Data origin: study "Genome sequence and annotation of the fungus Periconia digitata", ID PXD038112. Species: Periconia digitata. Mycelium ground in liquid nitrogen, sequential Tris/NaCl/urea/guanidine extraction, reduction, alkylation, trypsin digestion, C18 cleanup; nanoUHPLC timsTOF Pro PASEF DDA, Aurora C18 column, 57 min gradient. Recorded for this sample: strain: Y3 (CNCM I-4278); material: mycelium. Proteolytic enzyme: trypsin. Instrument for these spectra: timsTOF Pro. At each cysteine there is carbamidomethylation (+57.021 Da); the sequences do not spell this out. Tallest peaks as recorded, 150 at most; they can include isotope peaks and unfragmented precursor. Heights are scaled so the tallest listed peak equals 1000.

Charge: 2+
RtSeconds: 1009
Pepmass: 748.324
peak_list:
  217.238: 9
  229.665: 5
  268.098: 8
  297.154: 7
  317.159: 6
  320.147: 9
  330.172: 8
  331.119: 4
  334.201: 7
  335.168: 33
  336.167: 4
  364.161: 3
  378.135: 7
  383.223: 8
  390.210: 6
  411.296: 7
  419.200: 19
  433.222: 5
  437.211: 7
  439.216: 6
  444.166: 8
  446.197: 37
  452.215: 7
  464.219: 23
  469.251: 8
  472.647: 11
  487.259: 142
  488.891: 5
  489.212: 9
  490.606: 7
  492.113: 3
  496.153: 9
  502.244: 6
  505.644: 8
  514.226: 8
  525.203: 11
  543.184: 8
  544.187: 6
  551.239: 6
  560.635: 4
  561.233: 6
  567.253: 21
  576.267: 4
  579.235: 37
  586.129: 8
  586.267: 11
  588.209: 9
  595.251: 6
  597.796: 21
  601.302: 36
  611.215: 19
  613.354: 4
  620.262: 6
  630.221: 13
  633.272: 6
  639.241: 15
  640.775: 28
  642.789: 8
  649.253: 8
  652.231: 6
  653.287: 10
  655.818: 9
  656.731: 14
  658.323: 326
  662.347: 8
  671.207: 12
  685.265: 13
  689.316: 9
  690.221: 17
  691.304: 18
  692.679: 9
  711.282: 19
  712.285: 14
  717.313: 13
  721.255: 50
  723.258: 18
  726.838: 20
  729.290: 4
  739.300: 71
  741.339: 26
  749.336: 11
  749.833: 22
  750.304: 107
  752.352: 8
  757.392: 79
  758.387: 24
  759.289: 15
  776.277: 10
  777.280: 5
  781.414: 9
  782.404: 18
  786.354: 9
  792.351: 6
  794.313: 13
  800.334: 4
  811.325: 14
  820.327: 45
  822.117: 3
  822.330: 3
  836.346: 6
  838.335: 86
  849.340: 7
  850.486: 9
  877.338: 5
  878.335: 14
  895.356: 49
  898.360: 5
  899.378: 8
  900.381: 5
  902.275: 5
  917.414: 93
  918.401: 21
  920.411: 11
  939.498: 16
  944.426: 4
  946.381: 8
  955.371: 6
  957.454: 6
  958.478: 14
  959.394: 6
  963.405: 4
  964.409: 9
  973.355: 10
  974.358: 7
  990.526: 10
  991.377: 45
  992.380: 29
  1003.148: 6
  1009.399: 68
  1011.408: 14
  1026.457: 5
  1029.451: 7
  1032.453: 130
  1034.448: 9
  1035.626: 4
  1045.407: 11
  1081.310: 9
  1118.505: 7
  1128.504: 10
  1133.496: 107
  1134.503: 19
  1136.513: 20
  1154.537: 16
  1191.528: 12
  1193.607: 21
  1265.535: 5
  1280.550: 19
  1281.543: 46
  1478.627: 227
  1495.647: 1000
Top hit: GGTFTDCVGNPGTGR
Match probability: 99%
Modified residues: only the fixed ones | Molecular formula: C60H94N20O23S | Theoretical neutral mass: 1494.6521 Da | Cleavages seen: 10 of 14 | From protein: 5-oxoprolinase (PDIGIT_LOCUS8398, A0A9W4UF66) | Position in protein: 18-32 | Taxon: Periconia digitata | Neutral mass: 1494.633 Da
Marked peaks:
| m/z | ion |
|---|---|
| 390.210 | y4 |
| 446.197 | b5-H2O |
| 469.251 | y5-H2O |
| 487.259 | y5 |
| 551.239 | a6 |
| 561.233 | b6-H2O |
| 567.253 | y11^2 |
| 579.235 | b6 |
| 601.302 | y6 |
| 658.323 | y7 |
| 691.304 | y13^2 |
| 721.255 | b7-H2O |
| 757.392 | y8 |
| 820.327 | b8-H2O |
| 838.335 | b8 |
| 877.338 | b9-H2O |
| 895.356 | b9 |
| 917.414 | y9 |
| 991.377 | b10-H2O |
| 992.380 | b10-H2O 13C |
| 1009.399 | b10 |
| 1032.453 | y10 |
| 1133.496 | y11 |
| 1134.503 | y11 13C |
| 1280.550 | y12 |
| 1495.647 | p |